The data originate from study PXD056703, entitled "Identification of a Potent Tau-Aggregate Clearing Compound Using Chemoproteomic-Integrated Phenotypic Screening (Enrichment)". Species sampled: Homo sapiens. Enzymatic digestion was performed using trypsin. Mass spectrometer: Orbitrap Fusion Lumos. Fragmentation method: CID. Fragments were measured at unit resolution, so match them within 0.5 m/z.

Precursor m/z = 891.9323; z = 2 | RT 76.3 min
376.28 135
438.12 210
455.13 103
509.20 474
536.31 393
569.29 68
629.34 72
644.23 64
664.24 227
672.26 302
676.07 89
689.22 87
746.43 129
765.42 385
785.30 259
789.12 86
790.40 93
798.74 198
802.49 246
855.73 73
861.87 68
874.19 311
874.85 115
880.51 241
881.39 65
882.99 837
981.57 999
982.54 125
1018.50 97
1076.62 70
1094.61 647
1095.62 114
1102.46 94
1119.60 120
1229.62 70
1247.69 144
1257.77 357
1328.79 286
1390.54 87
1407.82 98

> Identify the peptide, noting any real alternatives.
1. QYYAYLTDTQC[+57.0215]K[+229.1629], secure, 99%

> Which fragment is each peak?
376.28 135 y1+
438.12 210 b3-NH3+
455.13 103 b3+
509.20 474 b4-NH3+
536.31 393 y2+
569.29 68 n/a
629.34 72 y8++
644.23 64 n/a
664.24 227 y3+
672.26 302 b5-NH3+
676.07 89 n/a
689.22 87 b5+
746.43 129 y10++
765.42 385 y4+
785.30 259 b6-NH3+
789.12 86 n/a
790.40 93 n/a
798.74 198 n/a
802.49 246 b6+
855.73 73 n/a
861.87 68 n/a
874.19 311 n/a
874.85 115 n/a
880.51 241 y5+
881.39 65 y5+ iso1
882.99 837 p-H2O++
981.57 999 y6+
982.54 125 y6+ iso1
1018.50 97 b8+
1076.62 70 y7-H2O+
1094.61 647 y7+
1095.62 114 y7+ iso1
1102.46 94 b9-NH3+
1119.60 120 b9+
1229.62 70 b10-H2O+
1247.69 144 b10+
1257.77 357 y8+
1328.79 286 y9+
1390.54 87 b11-NH3+
1407.82 98 b11+

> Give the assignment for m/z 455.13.
The ion b3+ gives the peak at m/z 455.13; it corresponds to the first 3 residues (QYY), charge 1+.

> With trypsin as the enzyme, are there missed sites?
None.